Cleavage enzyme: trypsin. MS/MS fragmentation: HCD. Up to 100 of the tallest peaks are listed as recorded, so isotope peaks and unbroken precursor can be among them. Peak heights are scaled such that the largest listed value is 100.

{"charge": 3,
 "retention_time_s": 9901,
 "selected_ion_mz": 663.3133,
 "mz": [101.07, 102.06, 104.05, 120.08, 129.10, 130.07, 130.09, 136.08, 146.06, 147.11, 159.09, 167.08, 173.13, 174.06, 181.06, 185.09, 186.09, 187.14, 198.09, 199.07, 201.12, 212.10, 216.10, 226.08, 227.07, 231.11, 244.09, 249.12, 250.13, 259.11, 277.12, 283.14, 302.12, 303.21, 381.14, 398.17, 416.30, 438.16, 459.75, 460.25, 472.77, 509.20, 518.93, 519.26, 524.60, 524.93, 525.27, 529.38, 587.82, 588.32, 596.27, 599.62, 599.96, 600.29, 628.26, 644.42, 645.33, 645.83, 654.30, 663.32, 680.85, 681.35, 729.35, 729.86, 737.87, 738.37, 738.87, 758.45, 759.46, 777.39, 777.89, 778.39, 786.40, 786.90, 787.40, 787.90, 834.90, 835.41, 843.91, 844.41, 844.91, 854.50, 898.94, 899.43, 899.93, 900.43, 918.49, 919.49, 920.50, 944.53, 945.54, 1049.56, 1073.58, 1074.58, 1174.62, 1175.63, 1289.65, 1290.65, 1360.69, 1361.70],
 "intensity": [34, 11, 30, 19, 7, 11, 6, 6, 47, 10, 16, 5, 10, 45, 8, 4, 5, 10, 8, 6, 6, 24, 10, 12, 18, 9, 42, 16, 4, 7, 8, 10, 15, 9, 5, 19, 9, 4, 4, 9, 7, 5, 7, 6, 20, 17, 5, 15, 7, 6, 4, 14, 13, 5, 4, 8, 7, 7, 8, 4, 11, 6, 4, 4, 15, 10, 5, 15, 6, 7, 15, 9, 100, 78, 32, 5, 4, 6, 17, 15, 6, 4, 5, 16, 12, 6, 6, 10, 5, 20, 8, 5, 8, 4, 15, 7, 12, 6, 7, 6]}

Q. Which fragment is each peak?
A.
ion	m/z
imm. Q	101.07
imm. E	102.06
imm. M	104.05
y(1)-H2O	129.10
y(1)-NH3	130.09
a(1)	146.06
y(1)	147.11
imm. W	159.09
b(1)	174.06
internal NA	186.09
internal PN	212.10
internal QD-CO	216.10
internal QD	244.09
internal PNA	283.14
b(2)	302.12
y(2)	303.21
internal DPNA	398.17
y(3)	416.30
y(7)++	472.77
y(13)+++	524.60
y(13)+++ isotope	524.93
y(13)+++ 2nd isotope	525.27
y(4)	529.38
y(9)++	587.82
y(9)++ isotope	588.32
internal PNADTE	628.26
y(5)	644.42
y(10)++	645.33
y(10)++ isotope	645.83
p+++	663.32
y(11)++	680.85
y(11)++ isotope	681.35
y(12)-NH3++	729.35
y(12)-NH3++ isotope	729.86
y(12)++	737.87
y(12)++ isotope	738.37
y(12)++ 2nd isotope	738.87
y(6)	758.45
y(6) isotope	759.46
y(13)-H2O++	777.39
y(13)-NH3++	777.89
y(13)-NH3++ isotope	778.39
y(13)++	786.40
y(13)++ isotope	786.90
y(13)++ 2nd isotope	787.40
y(13)++ 3rd isotope	787.90
y(14)-H2O++	834.90
y(14)-H2O++ isotope	835.41
y(14)++	843.91
y(14)++ isotope	844.41
y(14)++ 2nd isotope	844.91
y(15)-H2O++	898.94
y(15)-NH3++	899.43
y(15)-NH3++ isotope	899.93
y(15)-NH3++ 2nd isotope	900.43
y(7)	944.53
y(7) isotope	945.54
y(8)	1073.58
y(8) isotope	1074.58
y(9)	1174.62
y(9) isotope	1175.63
y(10)	1289.65
y(10) isotope	1290.65
y(11)	1360.69
y(11) isotope	1361.70

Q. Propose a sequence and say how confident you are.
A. (+42.01)-MQDPNADTEWNDILRK
Confidence: high, 99%